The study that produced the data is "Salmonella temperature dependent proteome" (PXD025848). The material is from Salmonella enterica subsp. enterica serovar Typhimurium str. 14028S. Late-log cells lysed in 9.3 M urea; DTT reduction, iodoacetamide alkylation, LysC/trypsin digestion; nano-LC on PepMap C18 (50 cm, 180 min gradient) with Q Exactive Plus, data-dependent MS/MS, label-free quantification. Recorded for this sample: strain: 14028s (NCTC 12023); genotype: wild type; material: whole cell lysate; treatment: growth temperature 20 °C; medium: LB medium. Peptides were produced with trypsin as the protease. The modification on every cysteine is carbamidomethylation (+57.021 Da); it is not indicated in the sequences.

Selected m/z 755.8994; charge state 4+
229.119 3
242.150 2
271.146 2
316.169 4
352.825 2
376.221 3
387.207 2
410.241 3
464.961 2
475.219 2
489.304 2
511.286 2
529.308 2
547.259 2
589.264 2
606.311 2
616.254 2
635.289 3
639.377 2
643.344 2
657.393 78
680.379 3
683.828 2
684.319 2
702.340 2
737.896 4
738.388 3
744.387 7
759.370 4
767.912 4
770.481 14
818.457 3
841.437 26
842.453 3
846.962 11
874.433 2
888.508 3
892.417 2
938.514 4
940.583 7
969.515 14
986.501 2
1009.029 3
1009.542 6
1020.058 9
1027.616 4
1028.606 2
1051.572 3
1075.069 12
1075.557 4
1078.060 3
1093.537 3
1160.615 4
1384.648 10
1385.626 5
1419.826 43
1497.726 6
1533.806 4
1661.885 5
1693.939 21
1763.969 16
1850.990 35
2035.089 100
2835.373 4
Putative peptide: AIMASDLGLNPSSAGTDIRVPLPPLTEER
Match confidence: 99%
Next best: n/a
Modified residues: none
Calculated monoisotopic mass: 3019.5648 Da
Precursor mass error: +1.2 ppm
Intensity explained: 53%
Bonds covered: 16 of 28
Stretches of unproven order: A1-M3, S5-D6, T16-D17, I18-V20, P21-L22, P24-R29
Fragment assignments: 316.17 is b3+, 387.21 is b4+, 589.26 is b6+, 702.34 is b7+, 744.39 is y6+, 759.37 is b8+, 818.46 is y14++, 841.44 is y7+, 846.96 is y15++, 969.52 is y18++, 986.50 is b10+, 1009.03 is y19-H2O++, 1009.54 is y19-NH3++, 1051.57 is y9+, 1075.07 is y20++, 1419.83 is y12+, 1763.97 is y16+, 1850.99 is y17+, 2035.09 is y19+
Probably mixed in: LDYTLKPM[+15.9949]DFSGIIPALQTK, 3+, precursor 756.40. Ions: 229.12 is b2+, 376.22 is y3+, 489.30 is y4+, 606.31 is b5+, 657.39 is y6+, 770.48 is y7+, 940.58 is y9+, 1027.62 is y10+, 1384.65 is b12+, 1497.73 is b13+, 1661.89 is y15+